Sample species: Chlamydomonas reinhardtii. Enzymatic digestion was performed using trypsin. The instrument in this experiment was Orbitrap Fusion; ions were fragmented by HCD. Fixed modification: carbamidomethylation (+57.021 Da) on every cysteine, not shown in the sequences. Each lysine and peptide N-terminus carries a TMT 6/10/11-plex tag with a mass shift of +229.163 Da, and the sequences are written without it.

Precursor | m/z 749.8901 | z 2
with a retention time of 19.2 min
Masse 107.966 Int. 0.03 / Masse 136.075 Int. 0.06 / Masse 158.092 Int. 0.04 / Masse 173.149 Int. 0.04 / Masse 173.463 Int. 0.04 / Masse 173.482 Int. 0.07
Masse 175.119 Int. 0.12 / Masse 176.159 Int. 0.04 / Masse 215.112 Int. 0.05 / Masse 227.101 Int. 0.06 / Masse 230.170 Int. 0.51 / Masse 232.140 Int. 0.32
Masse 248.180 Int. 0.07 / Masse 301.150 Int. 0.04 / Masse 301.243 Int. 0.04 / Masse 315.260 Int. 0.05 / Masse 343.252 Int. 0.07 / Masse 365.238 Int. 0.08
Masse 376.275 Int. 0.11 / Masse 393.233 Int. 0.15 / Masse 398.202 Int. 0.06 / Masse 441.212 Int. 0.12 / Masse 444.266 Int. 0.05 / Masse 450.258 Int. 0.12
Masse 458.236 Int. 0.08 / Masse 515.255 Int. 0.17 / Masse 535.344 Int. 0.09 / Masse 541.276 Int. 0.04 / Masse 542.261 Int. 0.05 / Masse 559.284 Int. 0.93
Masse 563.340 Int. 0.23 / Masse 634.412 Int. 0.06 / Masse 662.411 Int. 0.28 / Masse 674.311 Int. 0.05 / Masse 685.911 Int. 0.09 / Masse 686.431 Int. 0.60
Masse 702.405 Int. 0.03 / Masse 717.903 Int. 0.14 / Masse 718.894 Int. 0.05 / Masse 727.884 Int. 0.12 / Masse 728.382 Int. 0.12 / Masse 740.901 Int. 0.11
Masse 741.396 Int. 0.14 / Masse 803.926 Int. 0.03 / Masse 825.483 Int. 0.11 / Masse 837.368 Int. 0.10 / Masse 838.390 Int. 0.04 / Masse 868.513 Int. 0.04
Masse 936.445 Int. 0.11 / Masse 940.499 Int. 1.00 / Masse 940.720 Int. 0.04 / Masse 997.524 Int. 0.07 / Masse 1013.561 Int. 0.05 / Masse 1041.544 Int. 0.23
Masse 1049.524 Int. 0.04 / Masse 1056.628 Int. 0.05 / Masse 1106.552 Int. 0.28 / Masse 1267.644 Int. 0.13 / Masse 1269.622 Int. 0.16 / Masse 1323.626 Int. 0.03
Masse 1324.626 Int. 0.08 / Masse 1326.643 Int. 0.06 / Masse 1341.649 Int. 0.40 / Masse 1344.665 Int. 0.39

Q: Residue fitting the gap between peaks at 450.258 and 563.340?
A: A gap of 113.082 fits leucine or isoleucine (L/I), residue mass 113.084.

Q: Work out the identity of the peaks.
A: {"175.119": "y1", "232.140": "y2", "458.236": "y4", "559.284": "y5", "674.311": "y6", "837.368": "y7", "936.445": "y8", "1049.524": "y9", "1106.552": "y10", "393.233": "b1", "450.258": "b2", "563.340": "b3", "662.411": "b4", "825.483": "b5", "940.499": "b6", "1041.544": "b7", "1267.644": "b9", "158.092": "y1-NH3", "215.112": "y2-NH3", "441.212": "y4-NH3", "541.276": "y5-H2O", "542.261": "y5-NH3", "365.238": "a1", "535.344": "a3", "634.412": "a4", "227.101": "int. PE", "136.075": "imm(Y)", "230.170": "cleaved tag"}

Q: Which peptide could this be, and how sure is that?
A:
* YGLVYDTPEGR	99%

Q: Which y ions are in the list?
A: y1, y2, y4, y5, y6, y7, y8, y9 and y10.